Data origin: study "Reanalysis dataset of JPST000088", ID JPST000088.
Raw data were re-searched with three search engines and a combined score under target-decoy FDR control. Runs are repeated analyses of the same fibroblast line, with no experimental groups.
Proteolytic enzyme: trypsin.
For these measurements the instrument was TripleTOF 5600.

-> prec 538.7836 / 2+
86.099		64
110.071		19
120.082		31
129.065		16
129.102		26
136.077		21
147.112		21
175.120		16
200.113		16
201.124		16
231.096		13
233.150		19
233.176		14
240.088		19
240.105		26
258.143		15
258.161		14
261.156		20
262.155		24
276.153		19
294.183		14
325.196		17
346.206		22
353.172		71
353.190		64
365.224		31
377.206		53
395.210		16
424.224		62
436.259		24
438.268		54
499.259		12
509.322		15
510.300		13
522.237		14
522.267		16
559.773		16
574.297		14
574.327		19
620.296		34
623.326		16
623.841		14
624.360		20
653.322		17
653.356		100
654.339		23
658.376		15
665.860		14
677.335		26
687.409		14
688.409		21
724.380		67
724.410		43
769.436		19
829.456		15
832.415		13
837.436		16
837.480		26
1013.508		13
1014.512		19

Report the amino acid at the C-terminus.
The residue is lysine (K).

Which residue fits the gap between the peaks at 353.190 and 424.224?
It works out to 71.034, which fits alanine (A) (residue mass 71.037).

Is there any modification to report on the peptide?
Yes. Reportable: cyclisation to pyroglutamate on the N-terminus.

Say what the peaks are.
86.099 -> imm L/I, 129.102 -> y1-H2O, 136.077 -> imm Y, 147.112 -> y1, 258.143 -> y2-H2O, 276.153 -> y2, 353.190 -> b3, 377.206 -> y3, 424.224 -> b4, 522.267 -> y4-H2O, 653.356 -> y5, 724.380 -> y6, 837.480 -> y7

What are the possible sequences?
- [-17.0265]-QQLALYTEK, 99%

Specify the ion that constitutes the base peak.
That peak, m/z 653.356, is y5: the last 5 residues (LYTEK), charge 1+.

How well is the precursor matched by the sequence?
We calculate m/z 538.7848, so the error is -2.2 ppm.

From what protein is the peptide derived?
Alpha-taxilin (TXLNA, P40222), residues 385 to 393.